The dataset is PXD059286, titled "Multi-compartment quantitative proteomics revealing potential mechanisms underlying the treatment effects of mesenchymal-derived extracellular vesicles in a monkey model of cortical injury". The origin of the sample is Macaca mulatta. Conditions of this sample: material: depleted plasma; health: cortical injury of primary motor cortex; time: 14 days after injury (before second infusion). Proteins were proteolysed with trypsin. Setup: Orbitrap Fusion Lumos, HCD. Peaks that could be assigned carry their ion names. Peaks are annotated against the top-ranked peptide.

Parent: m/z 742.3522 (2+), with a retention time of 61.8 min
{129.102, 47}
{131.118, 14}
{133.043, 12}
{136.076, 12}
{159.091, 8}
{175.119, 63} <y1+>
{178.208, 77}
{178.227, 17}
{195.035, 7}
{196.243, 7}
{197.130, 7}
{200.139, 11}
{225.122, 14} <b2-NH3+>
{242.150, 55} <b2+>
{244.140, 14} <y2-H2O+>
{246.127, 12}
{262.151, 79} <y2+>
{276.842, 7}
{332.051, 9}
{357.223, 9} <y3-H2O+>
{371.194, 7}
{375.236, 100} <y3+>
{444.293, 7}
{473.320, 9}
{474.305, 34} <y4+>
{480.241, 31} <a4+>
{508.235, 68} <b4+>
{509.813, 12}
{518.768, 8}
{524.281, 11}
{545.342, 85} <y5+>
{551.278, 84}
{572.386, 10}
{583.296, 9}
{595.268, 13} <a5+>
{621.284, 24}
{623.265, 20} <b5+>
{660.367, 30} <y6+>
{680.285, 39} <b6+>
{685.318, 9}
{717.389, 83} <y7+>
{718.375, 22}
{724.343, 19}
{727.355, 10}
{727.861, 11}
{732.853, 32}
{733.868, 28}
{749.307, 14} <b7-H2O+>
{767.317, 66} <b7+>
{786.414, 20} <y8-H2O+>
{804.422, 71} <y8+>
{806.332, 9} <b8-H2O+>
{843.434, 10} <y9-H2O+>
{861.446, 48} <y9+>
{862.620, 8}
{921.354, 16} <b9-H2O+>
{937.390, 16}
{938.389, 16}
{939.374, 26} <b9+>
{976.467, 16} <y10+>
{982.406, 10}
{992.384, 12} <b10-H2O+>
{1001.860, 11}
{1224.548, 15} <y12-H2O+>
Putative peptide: IQIEDGSGDAVLSR with an aluminium ion in place of three protons (+23.958 Da); the site is not settled
Confidence in the match: 90%
Runners-up: -
Precursor neutral mass: 1482.690 Da